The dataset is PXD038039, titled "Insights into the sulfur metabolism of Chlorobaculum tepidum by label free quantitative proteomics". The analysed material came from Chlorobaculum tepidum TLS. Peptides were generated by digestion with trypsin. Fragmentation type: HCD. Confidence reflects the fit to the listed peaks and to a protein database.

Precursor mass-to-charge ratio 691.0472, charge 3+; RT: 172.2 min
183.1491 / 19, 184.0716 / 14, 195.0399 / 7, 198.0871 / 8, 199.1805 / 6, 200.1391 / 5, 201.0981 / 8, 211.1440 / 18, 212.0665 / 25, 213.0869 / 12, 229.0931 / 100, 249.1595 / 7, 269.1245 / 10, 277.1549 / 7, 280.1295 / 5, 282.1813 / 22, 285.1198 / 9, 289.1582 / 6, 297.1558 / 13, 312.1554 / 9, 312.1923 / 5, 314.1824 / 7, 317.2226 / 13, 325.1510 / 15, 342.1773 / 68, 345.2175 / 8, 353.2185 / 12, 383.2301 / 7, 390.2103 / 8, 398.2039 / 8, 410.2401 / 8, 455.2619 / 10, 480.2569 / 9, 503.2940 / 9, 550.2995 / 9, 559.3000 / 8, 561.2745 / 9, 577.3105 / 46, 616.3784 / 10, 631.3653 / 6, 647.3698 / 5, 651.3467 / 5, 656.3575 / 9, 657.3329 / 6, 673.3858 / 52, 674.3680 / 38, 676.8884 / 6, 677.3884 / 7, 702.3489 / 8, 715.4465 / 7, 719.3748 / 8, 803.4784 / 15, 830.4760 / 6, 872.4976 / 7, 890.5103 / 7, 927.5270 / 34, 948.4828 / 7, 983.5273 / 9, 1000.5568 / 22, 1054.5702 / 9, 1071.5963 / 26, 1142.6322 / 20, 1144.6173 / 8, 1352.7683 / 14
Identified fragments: 390.2103 = y4 | 503.2940 = y5 | 616.3784 = y6 | 715.4465 = y7 | 830.4760 = y8 | 927.5270 = y9 | 948.4828 = b7 | 455.2619 = y9-H2O 2+ | 719.3748 = b12-H2O 2+
Likeliest peptide: YWEKLDLPVPDVILAGSR
Confidence in the match: highly likely, 90%
Modifications: none | Molecular formula: C97H151N23O27 | Explained intensity: 11% | Cleavages seen: 7 of 17 | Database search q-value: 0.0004 | Source protein: Lycopene cyclase (CT0456, Q8KF75) | Species: Chlorobaculum tepidum | Neutral mass: 2070.120 Da | Order not shown by the fragments: Y1-L7, P8-V9, A15-R18